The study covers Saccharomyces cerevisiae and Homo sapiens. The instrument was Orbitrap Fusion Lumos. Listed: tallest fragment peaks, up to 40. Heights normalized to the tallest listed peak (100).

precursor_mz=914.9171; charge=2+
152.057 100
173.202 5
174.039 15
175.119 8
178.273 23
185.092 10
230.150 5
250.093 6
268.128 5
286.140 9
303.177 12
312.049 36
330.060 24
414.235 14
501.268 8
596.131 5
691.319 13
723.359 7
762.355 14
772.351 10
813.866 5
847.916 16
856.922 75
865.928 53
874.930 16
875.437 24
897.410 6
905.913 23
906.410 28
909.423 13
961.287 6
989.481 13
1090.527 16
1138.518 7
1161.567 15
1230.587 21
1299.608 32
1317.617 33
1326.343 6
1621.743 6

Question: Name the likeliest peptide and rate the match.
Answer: SPTKSS[Phospho]ATNLAGMAEGAR (prob. 98%)

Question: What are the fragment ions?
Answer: y1 = 175.119, b2 = 185.092, internal-TK = 230.150, b3-H2O = 268.128, b3 = 286.140, y3 = 303.177, b4 = 414.235, b5 = 501.268, y7 = 691.319, y15-H3PO4(2+) = 723.359, y8 = 762.355, y15(2+) = 772.351, y16-H2O(2+) = 813.866, p-H3PO4(2+) = 865.928, y9 = 875.437, p-H2O(2+) = 905.913, p-NH3(2+) = 906.410, y10 = 989.481, y11 = 1090.527, b11 = 1138.518, y12 = 1161.567, y13-H3PO4 = 1230.587, y14-H3PO4 = 1317.617